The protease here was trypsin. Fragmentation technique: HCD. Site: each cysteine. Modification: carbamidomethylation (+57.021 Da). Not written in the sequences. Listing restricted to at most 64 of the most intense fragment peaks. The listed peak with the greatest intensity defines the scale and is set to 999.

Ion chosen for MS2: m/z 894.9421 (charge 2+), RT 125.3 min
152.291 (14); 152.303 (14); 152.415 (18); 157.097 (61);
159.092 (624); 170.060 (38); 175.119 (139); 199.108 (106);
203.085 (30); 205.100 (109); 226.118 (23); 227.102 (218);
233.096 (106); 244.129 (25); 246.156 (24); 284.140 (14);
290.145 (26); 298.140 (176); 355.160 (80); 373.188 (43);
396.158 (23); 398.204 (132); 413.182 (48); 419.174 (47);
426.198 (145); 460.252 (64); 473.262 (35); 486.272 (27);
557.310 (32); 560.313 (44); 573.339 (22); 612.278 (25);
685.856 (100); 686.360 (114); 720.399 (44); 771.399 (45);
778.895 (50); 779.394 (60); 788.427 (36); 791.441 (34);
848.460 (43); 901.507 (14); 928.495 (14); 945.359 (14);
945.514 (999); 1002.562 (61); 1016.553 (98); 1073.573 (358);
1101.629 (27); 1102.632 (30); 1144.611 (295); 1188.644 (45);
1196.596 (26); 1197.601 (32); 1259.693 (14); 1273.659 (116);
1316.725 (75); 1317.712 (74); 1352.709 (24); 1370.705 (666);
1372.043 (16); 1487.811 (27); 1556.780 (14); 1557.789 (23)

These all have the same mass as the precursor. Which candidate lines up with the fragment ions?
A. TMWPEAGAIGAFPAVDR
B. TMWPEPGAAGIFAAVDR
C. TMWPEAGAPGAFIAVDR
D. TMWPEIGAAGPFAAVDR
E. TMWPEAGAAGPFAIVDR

C fits best. Looking at matched b and y ions, we get 16 for A, 13 for B, 19 for C, 11 for D and 16 for E.

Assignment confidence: confident
Matched peaks: 159.092: W immonium, 175.119: y1, 199.108: int(PE-CO), 205.100: a2, 226.118: int(GAP), 227.102: int(PE), 233.096: b2, 284.140: int(WP), 290.145: y2, 298.140: int(PEA), 355.160: int(PEAG), 373.188: int(PGAF), 413.182: int(WPE), 419.174: b3, 426.198: int(PEAGA), 460.252: y4, 473.262: y9++, 486.272: int(PGAFI), 557.310: int(PGAFIA), 573.339: y5, 685.856: y14++, 686.360: y14++ 13C, 720.399: y6, 778.895: y15++, 779.394: y15++ 13C, 791.441: y7, 848.460: y8, 928.495: y9-NH3, 945.514: y9, 1016.553: y10, 1073.573: y11, 1144.611: y12, 1273.659: y13, 1370.705: y14, 1556.780: y15, 1557.789: y15 13C
Likely co-fragmented peptide: MAVGLGASVTILDVNTAR, charge 2, m/z 894.49; its peaks: 203.085: b2, 246.156: y2, 560.313: y5, 788.427: y7, 901.507: y8, 1002.562: y9, 1101.629: y10, 1259.693: y12, 1316.725: y13